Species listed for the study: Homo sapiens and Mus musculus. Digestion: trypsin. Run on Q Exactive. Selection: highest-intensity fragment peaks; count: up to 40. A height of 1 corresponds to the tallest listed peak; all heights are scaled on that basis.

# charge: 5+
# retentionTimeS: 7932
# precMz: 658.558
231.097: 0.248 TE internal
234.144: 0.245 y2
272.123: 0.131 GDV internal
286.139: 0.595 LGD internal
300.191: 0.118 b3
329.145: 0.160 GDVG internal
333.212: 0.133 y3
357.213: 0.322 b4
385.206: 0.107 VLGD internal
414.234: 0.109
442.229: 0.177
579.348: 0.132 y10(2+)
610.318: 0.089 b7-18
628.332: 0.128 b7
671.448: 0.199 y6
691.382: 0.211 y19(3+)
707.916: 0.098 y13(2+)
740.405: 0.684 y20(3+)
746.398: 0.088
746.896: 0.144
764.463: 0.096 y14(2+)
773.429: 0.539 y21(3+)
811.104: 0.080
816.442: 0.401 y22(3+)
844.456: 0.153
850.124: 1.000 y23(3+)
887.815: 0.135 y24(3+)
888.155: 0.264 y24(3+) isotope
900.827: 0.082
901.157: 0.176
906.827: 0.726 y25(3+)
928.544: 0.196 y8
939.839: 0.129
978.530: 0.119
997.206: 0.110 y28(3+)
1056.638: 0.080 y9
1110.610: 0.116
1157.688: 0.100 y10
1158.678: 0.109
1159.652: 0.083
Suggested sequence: SVLGDVGITEVFSDRADLSGITKEQPLKVSK
Estimated confidence: 0.99
Modified residues: none | Theoretical neutral mass: 3287.7613 Da | Share of listed intensity explained: 82% | Backbone bonds with an ion: 17 of 30 | Source protein: Alpha-1-antiproteinase (SERPINA1, P34955) | Location: 323-353 | Protein's organism: Bos taurus | Neutral mass: 3287.754 Da | Stretches of unproven order: S1-L3, D5-V6, S13-D17, S19-I21, E24-Q25, P26-K28, S30-K31